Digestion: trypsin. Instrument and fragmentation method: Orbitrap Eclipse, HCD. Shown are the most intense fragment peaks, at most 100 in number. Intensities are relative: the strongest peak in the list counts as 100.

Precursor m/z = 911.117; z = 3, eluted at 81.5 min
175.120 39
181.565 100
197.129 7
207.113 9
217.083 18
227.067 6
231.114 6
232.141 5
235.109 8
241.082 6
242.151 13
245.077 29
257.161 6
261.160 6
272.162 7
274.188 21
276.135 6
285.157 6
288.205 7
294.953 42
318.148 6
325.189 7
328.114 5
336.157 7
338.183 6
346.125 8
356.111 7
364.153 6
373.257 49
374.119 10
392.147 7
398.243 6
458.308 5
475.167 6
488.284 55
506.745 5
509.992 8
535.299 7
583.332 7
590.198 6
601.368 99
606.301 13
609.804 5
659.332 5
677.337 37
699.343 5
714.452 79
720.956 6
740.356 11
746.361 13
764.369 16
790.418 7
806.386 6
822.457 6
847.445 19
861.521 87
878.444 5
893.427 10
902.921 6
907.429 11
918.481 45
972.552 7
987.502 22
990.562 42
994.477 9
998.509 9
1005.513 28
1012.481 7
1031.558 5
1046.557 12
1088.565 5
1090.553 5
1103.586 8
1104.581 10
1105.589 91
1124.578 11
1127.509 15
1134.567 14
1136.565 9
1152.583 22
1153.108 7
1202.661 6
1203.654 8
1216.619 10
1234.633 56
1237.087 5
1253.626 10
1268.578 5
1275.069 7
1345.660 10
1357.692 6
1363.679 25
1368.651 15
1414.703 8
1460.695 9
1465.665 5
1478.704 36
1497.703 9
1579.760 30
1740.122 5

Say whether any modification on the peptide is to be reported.
Yes, it has acetylation on K8.

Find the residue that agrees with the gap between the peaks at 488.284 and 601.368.
That is a gap of 113.084, so it matches leucine or isoleucine (L/I) (residue mass 113.084).

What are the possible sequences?
GALPSHNK[+42.0106]ASFTDEEDEFILDVVR (confident)

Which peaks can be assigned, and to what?
y1 175.120, y2 274.188, y3 373.257, y4 488.284, y5 601.368, y6 714.452, y7 861.521, y8 990.562, y9 1105.589, y10 1234.633, y11 1363.679, y12 1478.704, y13 1579.760, y15^2 907.429, b3 242.151, b7 677.337, b8 847.445, b9 918.481, b10 1005.513, b11 1152.583, b12 1253.626, b13 1368.651, b14 1497.703, y2-17 257.161, y8-18 972.552, y9-17 1088.565, y10-18 1216.619, y11-18 1345.660, y12-18 1460.695, y21-17^2 1237.087, b7-18 659.332, b10-18 987.502, b11-18 1134.567, int. SF-28 207.113, int. TD 217.083, int. DE-18 227.067, int. SF 235.109, int. DE 245.077, int. FI 261.160, int. NK[+42.0106] 285.157, int. SFT-18 318.148, int. TDE-18 328.114, int. SFT 336.157, int. TDE 346.125, int. DEE-18 356.111, int. FTD 364.153, int. DEE 374.119, int. DEF 392.147, int. TDEE 475.167, int. PSHNK[+42.0106] 606.301

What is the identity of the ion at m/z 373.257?
Ion y3 is the peak at m/z 373.257: the last 3 residues (VVR), charge 1+.

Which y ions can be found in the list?
y1, y2, y3, y4, y5, y6, y7, y8, y9, y10, y11, y12, y13 and y15.

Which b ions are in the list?
b3, b7, b8, b9, b10, b11, b12, b13 and b14.